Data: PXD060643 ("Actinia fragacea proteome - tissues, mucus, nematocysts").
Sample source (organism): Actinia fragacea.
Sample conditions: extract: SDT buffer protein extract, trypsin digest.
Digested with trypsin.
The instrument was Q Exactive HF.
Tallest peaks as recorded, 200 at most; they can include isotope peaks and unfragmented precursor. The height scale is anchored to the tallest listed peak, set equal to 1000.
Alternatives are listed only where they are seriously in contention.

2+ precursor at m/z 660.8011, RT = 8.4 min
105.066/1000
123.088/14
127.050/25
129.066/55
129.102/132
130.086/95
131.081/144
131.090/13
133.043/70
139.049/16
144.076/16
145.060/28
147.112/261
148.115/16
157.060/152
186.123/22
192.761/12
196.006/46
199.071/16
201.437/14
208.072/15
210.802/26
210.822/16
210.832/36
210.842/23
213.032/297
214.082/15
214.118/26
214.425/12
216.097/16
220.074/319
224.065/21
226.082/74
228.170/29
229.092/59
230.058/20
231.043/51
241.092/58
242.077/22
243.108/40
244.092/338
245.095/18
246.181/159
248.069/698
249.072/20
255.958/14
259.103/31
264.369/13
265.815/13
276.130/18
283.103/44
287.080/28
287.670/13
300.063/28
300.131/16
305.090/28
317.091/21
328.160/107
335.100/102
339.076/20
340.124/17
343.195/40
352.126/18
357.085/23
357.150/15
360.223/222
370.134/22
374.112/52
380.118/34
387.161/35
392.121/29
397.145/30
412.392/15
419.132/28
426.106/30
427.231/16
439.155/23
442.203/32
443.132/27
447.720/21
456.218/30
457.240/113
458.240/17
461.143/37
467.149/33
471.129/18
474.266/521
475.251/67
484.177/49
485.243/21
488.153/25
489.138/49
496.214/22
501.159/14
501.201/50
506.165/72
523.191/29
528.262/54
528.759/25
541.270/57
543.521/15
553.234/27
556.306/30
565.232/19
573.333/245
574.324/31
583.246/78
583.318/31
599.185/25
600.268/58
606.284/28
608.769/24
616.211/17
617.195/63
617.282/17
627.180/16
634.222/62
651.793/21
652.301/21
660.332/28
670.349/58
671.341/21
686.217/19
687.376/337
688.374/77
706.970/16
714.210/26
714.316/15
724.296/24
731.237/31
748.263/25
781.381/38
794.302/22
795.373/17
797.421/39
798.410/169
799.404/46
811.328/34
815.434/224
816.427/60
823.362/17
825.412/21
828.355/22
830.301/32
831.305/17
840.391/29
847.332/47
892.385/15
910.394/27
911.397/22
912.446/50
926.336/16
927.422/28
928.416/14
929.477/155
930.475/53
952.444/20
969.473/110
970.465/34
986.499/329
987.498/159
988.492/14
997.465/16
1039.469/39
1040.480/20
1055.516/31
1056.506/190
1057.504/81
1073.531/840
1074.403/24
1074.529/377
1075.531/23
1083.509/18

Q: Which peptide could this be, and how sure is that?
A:
1. SC(+57.02)SGNQNVNNVK	confident, 99%

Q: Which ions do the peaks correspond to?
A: 127.050: internal SG-H2O; 129.102: y1-H2O; 130.086: y1-NH3; 131.090: y1-NH3 M+1; 133.043: imm. C(cam); 145.060: internal SG; 147.112: y1; 148.115: y1 M+1; 186.123: internal NV-CO; 214.118: internal NV; 220.074: a2; 228.170: y2-H2O; 229.092: internal NN; 230.058: b2-H2O; 241.092: internal SGN-H2O; 243.108: internal NQ; 246.181: y2; 248.069: b2; 249.072: b2 M+1; 259.103: internal SGN; 287.080: internal C(+57.02)SG-H2O; 300.131: internal GNQ; 305.090: internal C(+57.02)SG; 317.091: b3-H2O; 328.160: internal NVN; 335.100: b3; 343.195: y3-NH3; 357.150: internal NQN; 360.223: y3; 374.112: b4-H2O; 387.161: internal SGNQ; 392.121: b4; 419.132: internal C(+57.02)SGN; 427.231: internal VNNV; 442.203: internal NVNN; 456.218: internal NQNV; 457.240: y4-NH3; 458.240: y4-NH3 M+1; 474.266: y4; 485.243: y9-NH3^2+; 488.153: b5-H2O; 489.138: b5-NH3; 506.165: b5; 528.262: y10-H2O^2+; 528.759: y10-H2O^2+ M+1; 556.306: y5-NH3; 573.333: y5; 608.769: y11-NH3^2+; 616.211: b6-H2O; 617.195: b6-NH3; 617.282: y11^2+; 634.222: b6; 651.793: precursor-H2O^2+; 652.301: precursor-H2O^2+ M+1; 670.349: y6-NH3; 687.376: y6; 688.374: y6 M+1; 731.237: b7-NH3; 748.263: b7; 798.410: y7-NH3; 815.434: y7; 830.301: b8-NH3; 831.305: b8-NH3 M+1; 847.332: b8; 912.446: y8-NH3; 929.477: y8; 930.475: y8 M+1; 969.473: y9-NH3; 986.499: y9; 987.498: y9 M+1; 1055.516: y10-H2O; 1056.506: y10-NH3; 1057.504: y10-NH3 M+1; 1073.531: y10; 1074.529: y10 M+1; 1075.531: y10 M+2

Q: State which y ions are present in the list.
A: y1, y2, y3, y4, y5, y6, y7, y8, y9, y10 and y11.

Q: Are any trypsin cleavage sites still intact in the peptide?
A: No.

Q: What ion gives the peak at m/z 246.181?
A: The peak at m/z 246.181 is the ion y2, which here means the last 2 residues (VK), charge 1+.